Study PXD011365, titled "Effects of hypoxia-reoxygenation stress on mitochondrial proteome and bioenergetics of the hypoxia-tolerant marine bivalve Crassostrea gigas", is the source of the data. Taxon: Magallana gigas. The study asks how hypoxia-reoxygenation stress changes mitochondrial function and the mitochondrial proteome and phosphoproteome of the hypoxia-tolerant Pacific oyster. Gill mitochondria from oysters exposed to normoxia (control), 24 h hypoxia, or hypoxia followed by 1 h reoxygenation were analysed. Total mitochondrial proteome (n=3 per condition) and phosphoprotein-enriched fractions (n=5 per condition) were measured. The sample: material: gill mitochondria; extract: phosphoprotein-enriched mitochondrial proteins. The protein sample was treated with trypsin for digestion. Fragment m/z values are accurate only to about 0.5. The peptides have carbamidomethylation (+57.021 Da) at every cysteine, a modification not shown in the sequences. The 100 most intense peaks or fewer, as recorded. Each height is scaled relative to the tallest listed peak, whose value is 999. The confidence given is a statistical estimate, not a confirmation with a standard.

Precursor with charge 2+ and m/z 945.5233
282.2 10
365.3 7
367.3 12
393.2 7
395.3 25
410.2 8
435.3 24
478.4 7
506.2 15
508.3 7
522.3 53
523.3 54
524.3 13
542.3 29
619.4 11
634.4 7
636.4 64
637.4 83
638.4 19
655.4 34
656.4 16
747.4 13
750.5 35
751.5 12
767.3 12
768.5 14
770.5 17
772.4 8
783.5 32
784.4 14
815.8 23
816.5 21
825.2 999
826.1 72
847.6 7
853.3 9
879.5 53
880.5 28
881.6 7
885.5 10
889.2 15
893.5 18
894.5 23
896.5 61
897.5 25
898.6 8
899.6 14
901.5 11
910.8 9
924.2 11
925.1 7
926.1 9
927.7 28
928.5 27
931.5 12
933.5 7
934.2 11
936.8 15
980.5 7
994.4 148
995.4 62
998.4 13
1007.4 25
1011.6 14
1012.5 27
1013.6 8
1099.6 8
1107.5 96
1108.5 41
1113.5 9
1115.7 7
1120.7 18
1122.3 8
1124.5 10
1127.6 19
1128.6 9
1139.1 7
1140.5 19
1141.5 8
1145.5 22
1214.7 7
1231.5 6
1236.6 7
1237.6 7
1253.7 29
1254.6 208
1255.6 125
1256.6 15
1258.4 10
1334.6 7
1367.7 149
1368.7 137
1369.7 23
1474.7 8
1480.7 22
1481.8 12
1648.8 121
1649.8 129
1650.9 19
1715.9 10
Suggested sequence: LQPAIIFIDEIDSFLR
Match confidence: 0.99
Mods: none
Formula: C89H140N20O25
Calculated mass: 1889.0299 Da
Mass error: +1.2 ppm
Backbone bonds with an ion: 10 of 15
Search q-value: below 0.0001
Measured neutral mass: 1889.032 Da
Order not shown by the fragments: L1-Q2, P3-A4, D9-E10, F14-R16
Peak identities: y(3) at 435.3, y(4) at 522.3, y(5) at 637.4, y(6) at 750.5, y(8) at 994.4, y(9) at 1107.5, y(10) at 1254.6, y(11) at 1367.7, y(12) at 1480.7, y(14) at 1648.8, y(14)++ at 825.2, b(5) at 523.3, b(6) at 636.4, b(7) at 783.5, b(8) at 896.5, b(11) at 1253.7, b(5) M+1 at 524.3, y(5) M+1 at 638.4, y(6) M+1 at 751.5, b(7) M+1 at 784.4, b(8) M+1 at 897.5, y(8) M+1 at 995.4, y(9) M+1 at 1108.5, y(10) M+1 at 1255.6, y(12) M+1 at 1481.8, y(14) M+1 at 1649.8